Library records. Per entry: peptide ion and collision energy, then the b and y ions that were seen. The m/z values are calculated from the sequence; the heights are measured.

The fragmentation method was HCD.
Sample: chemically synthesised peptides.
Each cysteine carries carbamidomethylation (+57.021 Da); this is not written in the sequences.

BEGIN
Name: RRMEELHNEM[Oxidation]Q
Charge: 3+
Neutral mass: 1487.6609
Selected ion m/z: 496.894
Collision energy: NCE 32
           M/Z    INTENSITY %          label
       147.076             36          y(1)+
       287.150              5         b(4)++
       294.112             16          y(2)+
       351.671             22         b(5)++
       408.213             17         b(6)++
       476.743            100         b(7)++
       533.764             70         b(8)++
       573.293              4          b(4)+
       598.285             96         b(9)++
       671.803             17        b(10)++
       702.335              4          b(5)+
       815.419              8          b(6)+
END

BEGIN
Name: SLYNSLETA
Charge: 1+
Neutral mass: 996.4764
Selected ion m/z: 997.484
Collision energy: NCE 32
           M/Z    INTENSITY %          label
       191.103             17          y(2)+
       201.123            100          b(2)+
       320.145              5          y(3)+
       364.187             60          b(3)+
       478.230             42          b(4)+
       565.262             66          b(5)+
       678.346             11          b(6)+
       807.388              7          b(7)+
END

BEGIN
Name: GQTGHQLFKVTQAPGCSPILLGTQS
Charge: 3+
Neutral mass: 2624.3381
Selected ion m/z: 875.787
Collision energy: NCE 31
           M/Z    INTENSITY %          label
       186.087             13          b(2)+
       234.108             63          y(2)+
       287.135             10          b(3)+
       335.156             10          y(3)+
       505.262             16          y(5)+
       609.274             15          b(6)+
       698.870             51        b(13)++
       855.923             14        b(16)++
       869.426             39          b(8)+
       899.439             63        b(17)++
      1004.507            100        b(19)++
      1061.049             70        b(20)++
      1117.591             16        b(21)++
      1325.696             13         b(12)+
      1396.733             35         b(13)+
END

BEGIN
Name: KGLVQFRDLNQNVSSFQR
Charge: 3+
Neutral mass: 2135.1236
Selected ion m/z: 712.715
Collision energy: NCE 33
           M/Z    INTENSITY %          label
       175.119             54          y(1)+
       186.124             20          b(2)+
       299.208             20          b(3)+
       303.178              9          y(2)+
       398.276             17          b(4)+
       450.246             10          y(3)+
       472.769             13         b(8)++
       526.335              3          b(5)+
       529.311              4         b(9)++
       537.278             22          y(4)+
       586.333             12        b(10)++
       624.310             85          y(5)+
       650.362             12        b(11)++
       673.403              2          b(6)+
       707.383             58        b(12)++
       723.378             29          y(6)+
       732.371             10        y(12)++
       756.918              5        b(13)++
       800.434              3        b(14)++
       805.905             24        y(13)++
       837.421             25          y(7)+
       843.950              2        b(15)++
       869.935             51        y(14)++
       919.469             50        y(15)++
       944.531              2          b(8)+
       965.480             10          y(8)+
       976.011             25        y(16)++
       981.513              2        b(17)++
      1004.522            100        y(17)++
      1057.615              2          b(9)+
      1079.523              6          y(9)+
      1171.658              5         b(10)+
      1192.607              4         y(10)+
      1307.634              2         y(11)+
END

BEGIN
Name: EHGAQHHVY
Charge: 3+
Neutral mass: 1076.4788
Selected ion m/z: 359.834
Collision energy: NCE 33
           M/Z    INTENSITY %          label
       182.081            100          y(1)+
       267.109             44          b(2)+
       324.130             22          b(3)+
       399.176             28         b(7)++
       523.226             38          b(5)+
       660.285             54          b(6)+
END

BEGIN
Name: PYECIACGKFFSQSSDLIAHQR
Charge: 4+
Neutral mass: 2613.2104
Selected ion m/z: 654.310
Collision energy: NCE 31
           M/Z    INTENSITY %          label
       175.119             17          y(1)+
       220.622              9         y(3)++
       256.140             15         y(4)++
       261.123             28          b(2)+
       303.178             17          y(2)+
       312.682             14         y(5)++
       369.224             11         y(6)++
       390.166             21          b(3)+
       426.738              4         y(7)++
       440.236             42          y(3)+
       470.254              9         y(8)++
       511.274            100          y(4)+
       513.770             11         y(9)++
       550.197             14          b(4)+
       574.297              2       y(15)+++
       577.799              3        y(10)++
       613.770              7        b(10)++
       621.315             17        y(11)++
       624.358             48          y(5)+
       627.641              3       y(16)+++
       651.320             13       y(17)+++
       663.281             13          b(5)+
       687.305              6        b(11)++
       689.014              3       y(18)+++
       694.849             14        y(12)++
       734.318             13          b(6)+
       742.358             14       y(19)+++
       768.384             13        y(13)++
       785.372             17       y(20)+++
       832.431              6        y(14)++
       839.727             11       y(21)+++
       852.469             14          y(7)+
       860.942             10        y(15)++
       939.395             22        b(16)++
       940.957             11        y(16)++
       976.476             14        y(17)++
       995.937              5        b(17)++
      1026.533             10          y(9)+
      1033.018              5        y(18)++
      1079.465              5          b(9)+
      1241.623              4         y(11)+
END

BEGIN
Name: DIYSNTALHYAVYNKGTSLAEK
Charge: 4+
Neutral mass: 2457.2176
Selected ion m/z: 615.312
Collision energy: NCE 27
           M/Z    INTENSITY %          label
       147.113              9          y(1)+
       229.118             25          b(2)+
       276.155              1          y(2)+
       392.182              3          b(3)+
       555.793              5        y(10)++
       605.327              4        y(11)++
       660.678             14       y(18)+++
       689.688             37       y(19)+++
       705.378             15          y(7)+
       722.378              7        y(13)++
       744.043            100       y(20)+++
       790.907             18        y(14)++
       833.473              3          y(8)+
       847.449             12        y(15)++
       882.968             10        y(16)++
       933.491              6        y(17)++
       990.513             11        y(18)++
      1034.029             10        y(19)++
END

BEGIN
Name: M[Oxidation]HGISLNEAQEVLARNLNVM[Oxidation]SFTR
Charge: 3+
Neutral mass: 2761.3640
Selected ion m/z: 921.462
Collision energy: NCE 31
           M/Z    INTENSITY %          label
       175.119             28          y(1)+
       276.167              5          y(2)+
       285.102            100          b(2)+
       342.123             59          b(3)+
       455.207             33          b(4)+
       510.267              7          y(4)+
       542.239              9          b(5)+
       655.323              7          b(6)+
       768.919             10        y(13)++
       870.414              7          y(7)+
       890.444              8        b(16)++
       897.470             10        y(15)++
       932.989             19        y(16)++
       969.446              6          b(9)+
       983.498              8          y(8)+
       997.510             11        y(17)++
      1054.531             32        y(18)++
      1111.073             14        y(19)++
      1154.589             62        y(20)++
      1170.575              6        b(21)++
      1211.131             19        y(21)++
      1239.642             84        y(22)++
      1324.679              5         y(11)+
END

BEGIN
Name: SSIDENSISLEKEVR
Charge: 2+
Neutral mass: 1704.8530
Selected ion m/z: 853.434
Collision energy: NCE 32
           M/Z    INTENSITY %          label
       175.071             11          b(2)+
       175.119             14          y(1)+
       274.187             28          y(2)+
       288.155              4          b(3)+
       403.182             15          b(4)+
       403.230             12          y(3)+
       430.745              1         y(7)++
       487.287              1         y(8)++
       530.803              4         y(9)++
       531.325             24          y(4)+
       532.225              8          b(5)+
       587.825              9        y(10)++
       646.268              4          b(6)+
       652.346             17        y(11)++
       660.367             22          y(5)+
       709.860             23        y(12)++
       733.300              8          b(7)+
       766.402             20        y(13)++
       773.452             20          y(6)+
       809.918              7        y(14)++
       846.384              1          b(8)+
       860.484            100          y(7)+
       973.568             37          y(8)+
      1060.600             46          y(9)+
      1174.643             41         y(10)+
      1303.685             15         y(11)+
      1418.712             25         y(12)+
      1432.680              4         b(13)+
      1531.749              3         b(14)+
      1531.796              3         y(13)+
END

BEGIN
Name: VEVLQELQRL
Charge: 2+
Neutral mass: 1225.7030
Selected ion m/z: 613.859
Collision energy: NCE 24
           M/Z    INTENSITY %          label
       132.102              1          y(1)+
       229.118            100          b(2)+
       288.203             28          y(2)+
       328.187             74          b(3)+
       393.727              6         y(6)++
       416.262             24          y(3)+
       441.271             23          b(4)+
       450.269              7         y(7)++
       499.803             29         y(8)++
       529.346             27          y(4)+
       548.311             60         b(9)++
       564.325              7         y(9)++
       569.329             14          b(5)+
       658.388             52          y(5)+
       698.372             13          b(6)+
       786.447             92          y(6)+
       811.456              9          b(7)+
       899.531             73          y(7)+
       939.515              8          b(8)+
       998.599             62          y(8)+
      1095.616              1          b(9)+
      1127.642              6          y(9)+
END

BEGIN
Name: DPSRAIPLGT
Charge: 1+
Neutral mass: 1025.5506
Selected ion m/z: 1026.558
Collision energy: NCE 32
           M/Z    INTENSITY %          label
       387.224              4          y(4)+
       456.220              1          b(4)+
       500.308              1          y(5)+
       527.257              1          b(5)+
       640.341              3          b(6)+
       727.446              1          y(7)+
       814.478              2          y(8)+
       850.478              1          b(8)+
       907.500              1          b(9)+
       911.531            100          y(9)+
END

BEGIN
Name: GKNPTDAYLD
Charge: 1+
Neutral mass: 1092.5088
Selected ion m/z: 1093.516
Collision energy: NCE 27
           M/Z    INTENSITY %          label
       186.124              8          b(2)+
       300.167              9          b(3)+
       498.267             11          b(5)+
       613.294             68          b(6)+
       684.331             56          b(7)+
       794.357             87          y(7)+
       847.394             85          b(8)+
       908.400             24          y(8)+
       960.479            100          b(9)+
END